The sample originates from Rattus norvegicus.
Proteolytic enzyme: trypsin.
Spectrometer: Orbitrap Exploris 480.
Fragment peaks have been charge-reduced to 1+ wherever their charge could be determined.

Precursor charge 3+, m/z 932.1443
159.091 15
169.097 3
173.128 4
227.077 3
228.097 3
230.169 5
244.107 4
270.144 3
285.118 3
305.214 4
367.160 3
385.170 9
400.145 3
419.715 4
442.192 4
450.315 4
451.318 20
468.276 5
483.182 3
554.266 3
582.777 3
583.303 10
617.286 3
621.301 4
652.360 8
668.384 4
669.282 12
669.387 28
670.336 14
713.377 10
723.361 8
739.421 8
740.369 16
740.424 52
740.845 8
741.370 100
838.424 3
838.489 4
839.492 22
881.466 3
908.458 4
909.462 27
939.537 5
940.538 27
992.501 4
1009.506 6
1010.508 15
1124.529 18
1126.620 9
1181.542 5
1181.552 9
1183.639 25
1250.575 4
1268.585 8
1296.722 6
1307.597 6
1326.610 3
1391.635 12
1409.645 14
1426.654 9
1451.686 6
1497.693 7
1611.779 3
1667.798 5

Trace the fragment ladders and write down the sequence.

In neutral form, the 3+ precursor at m/z 932.1443 has a mass of 2793.411 Da.

Starting from water plus a proton (19.018), the y series reads from the C-terminus:
y1 451.318: +432.300 = K(+304.21)
y(n) 669.387: +218.069 = a gap that may be A + M(+15.99), or M + S (this step gives no order)
y(n) 740.424: +71.037 = A
y(n) 839.492: +99.068 = V
y(n) 940.538: +101.046 = T
y(n) 1126.620: +186.082 = W
y(n) 1183.639: +57.019 = G
y(n) 1296.722: +113.083 = L/I
The gap from the last y ion to the whole peptide (MH+) is 1497.70, which corresponds to unidentified residues

For the b series, read from the N-terminus and start from a proton (1.007):
b1 468.276: +467.269 = Y with the terminal +304.21
b2 583.303: +115.027 = D
b3 670.336: +87.033 = S
b4 741.370: +71.034 = A
b5 838.424: +97.054 = P
b6 909.462: +71.038 = A
b7 1010.508: +101.046 = T
b(n) 1326.610: +316.102 = unidentified residues
b(n) 1611.779: +285.169 = unidentified residues

The complement of y 1296.722 lies 172.09 from b 1326.610: a gap that may be A + T (this step gives no order)

Result: [TMTpro]-YDSAPAT{316.102}{172.09}LGWTVA{218.069}K[TMTpro], incomplete where a mass is shown. Mass does not tell L from I, so L stands for either.

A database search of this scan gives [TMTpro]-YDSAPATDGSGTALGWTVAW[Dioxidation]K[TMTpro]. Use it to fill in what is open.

- DGSG: calculated 316.102, observed 316.102
- TA: calculated 172.085, observed 172.09
- W[Dioxidation]: calculated 218.069, observed 218.069
Calculated mass 2793.411 Da; observed 2793.411 Da.

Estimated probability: 90%
What each peak is: 159.09 imm(W); 169.10 int. AP; 244.11 int. GW; 270.14 int. PAT; 305.21 tag ion; 385.17 int. PATD; 442.19 int. PATDG; 451.32 y(1); 468.28 b(1); 583.30 b(2); 652.36 y(2)-NH3; 669.39 y(2); 670.34 b(3); 713.38 a(4); 723.36 b(4)-H2O; 740.42 y(3); 741.37 b(4); 838.42 b(5); 839.49 y(4); 881.47 a(6); 909.46 b(6); 940.54 y(5); 992.50 b(7)-H2O; 1010.51 b(7); 1126.62 y(6); 1183.64 y(7); 1296.72 y(8); 1326.61 b(11); 1409.65 b(12)-H2O; 1611.78 b(14)